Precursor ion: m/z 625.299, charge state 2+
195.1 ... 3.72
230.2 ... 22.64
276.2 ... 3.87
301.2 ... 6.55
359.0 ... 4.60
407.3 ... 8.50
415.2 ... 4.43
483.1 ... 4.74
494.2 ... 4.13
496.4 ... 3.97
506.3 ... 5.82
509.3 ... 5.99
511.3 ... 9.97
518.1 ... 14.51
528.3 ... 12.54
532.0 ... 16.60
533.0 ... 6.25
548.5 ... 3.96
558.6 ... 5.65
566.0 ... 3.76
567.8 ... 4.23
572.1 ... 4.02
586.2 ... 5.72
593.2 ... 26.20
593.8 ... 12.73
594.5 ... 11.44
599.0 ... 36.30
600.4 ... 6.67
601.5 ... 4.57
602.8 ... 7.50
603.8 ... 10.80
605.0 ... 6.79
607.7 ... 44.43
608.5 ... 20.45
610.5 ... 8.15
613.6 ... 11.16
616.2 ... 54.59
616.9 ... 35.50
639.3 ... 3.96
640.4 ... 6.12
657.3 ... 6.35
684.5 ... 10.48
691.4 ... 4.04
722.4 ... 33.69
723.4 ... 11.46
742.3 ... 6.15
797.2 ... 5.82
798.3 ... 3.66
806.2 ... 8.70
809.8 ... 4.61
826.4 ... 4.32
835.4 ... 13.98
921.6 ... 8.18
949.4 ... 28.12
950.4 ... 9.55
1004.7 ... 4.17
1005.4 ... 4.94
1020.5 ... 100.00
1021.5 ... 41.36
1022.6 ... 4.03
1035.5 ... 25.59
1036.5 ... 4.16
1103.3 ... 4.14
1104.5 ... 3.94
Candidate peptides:
1. TQANIEWMEK 0.99
PTMs: none; Theoretical neutral mass: 1248.5809 Da; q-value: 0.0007; Neutral mass: 1248.583 Da; Order not fixed by the main ion series: T1-Q2, E9-K10
Peak annotations:
mz,ion
276.2,y2
407.3,y3
593.2,y4
722.4,y5
835.4,y6
949.4,y7
1020.5,y8
230.2,b2
301.2,b3
415.2,b4
528.3,b5
657.3,b6
511.3,b5-NH3
639.3,b6-H2O
640.4,b6-NH3
826.4,b7-NH3
616.2,parent-H2O²⁺
723.4,y5+i
950.4,y7+i
1021.5,y8+i

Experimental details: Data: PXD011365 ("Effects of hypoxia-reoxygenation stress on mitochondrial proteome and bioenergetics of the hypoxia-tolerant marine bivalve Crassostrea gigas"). Taxonomy: Magallana gigas. Gill mitochondria isolated; total proteins separated by 1D PAGE and in-gel trypsin digested (LTQ Orbitrap Classic), or phosphoproteins enriched with Pro-Q Diamond, short 1D PAGE cleanup, in-gel digestion, StageTips; C18 nanoLC, data-dependent CID MS/MS on LTQ Orbitrap Velos. Experimental condition: material: gill mitochondria. The peptides come from proteins digested with trypsin. Method used for fragmentation: CID. The fragment scans are low resolution (about ±0.5 m/z).